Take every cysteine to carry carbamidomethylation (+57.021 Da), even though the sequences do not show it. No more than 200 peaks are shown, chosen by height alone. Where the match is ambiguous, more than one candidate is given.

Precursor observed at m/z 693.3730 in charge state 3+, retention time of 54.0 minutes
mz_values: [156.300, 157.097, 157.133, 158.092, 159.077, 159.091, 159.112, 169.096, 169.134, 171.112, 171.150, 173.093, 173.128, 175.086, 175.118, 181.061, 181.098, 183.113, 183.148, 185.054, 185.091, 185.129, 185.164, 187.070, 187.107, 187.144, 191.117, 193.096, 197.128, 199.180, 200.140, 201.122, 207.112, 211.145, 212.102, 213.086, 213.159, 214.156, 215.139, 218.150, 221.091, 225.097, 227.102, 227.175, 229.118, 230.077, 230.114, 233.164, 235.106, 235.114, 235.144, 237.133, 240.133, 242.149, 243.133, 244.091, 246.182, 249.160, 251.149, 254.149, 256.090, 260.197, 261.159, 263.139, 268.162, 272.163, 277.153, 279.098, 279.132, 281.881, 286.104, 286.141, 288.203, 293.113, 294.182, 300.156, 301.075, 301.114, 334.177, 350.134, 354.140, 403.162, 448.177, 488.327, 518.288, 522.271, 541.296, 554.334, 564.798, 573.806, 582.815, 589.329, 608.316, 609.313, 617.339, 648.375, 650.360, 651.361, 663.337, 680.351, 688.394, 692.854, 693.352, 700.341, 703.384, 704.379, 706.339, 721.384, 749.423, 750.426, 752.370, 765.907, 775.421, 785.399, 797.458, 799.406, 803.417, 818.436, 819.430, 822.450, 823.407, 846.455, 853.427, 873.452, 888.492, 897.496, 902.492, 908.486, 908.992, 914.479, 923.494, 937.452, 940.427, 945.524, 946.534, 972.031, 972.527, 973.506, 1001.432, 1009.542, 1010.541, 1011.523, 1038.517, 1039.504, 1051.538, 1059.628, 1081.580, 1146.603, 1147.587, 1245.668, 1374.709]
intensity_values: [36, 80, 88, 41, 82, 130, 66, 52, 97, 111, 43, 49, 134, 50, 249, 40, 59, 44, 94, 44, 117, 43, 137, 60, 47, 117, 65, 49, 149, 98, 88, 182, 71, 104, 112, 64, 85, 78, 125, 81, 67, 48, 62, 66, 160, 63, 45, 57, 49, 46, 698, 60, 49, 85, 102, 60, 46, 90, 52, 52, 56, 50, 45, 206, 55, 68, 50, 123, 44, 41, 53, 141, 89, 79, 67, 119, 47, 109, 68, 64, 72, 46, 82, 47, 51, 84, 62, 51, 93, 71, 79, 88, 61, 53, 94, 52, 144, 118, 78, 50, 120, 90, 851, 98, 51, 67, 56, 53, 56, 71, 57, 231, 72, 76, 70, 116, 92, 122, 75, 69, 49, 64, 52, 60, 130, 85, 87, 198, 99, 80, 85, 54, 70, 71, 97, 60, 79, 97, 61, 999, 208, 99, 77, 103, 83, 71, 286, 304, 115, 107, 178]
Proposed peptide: YVATLGVEVHPLVFYTNR (near certain)
Modifications: none; Molecular formula: C98H148N24O26; Calculated monoisotopic mass: 2077.0997 Da; Precursor mass error: -1.2 ppm; Explained intensity: 28%; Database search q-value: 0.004; Order not shown by the fragments: Y1-V2, G6-V7, P11-L12, F14-N17
Ion assignments: 158.092 -> y1-NH3, 175.118 -> y1, 235.144 -> a2, 263.139 -> b2, 286.141 -> int. GVE, 334.177 -> b3, 564.798 -> y9-H2O^2+, 573.806 -> y9^2+, 700.341 -> y5, 765.907 -> y13^2+, 799.406 -> y6, 822.450 -> y14^2+, 908.486 -> y16^2+, 908.992 -> y16^2+ isotope, 1009.542 -> y8, 1010.541 -> y8 isotope, 1146.603 -> y9, 1245.668 -> y10, 1374.709 -> y11

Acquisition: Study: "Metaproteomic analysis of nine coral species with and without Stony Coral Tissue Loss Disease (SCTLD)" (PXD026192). Proteolytic enzyme: trypsin. Instrument: Orbitrap Fusion Lumos.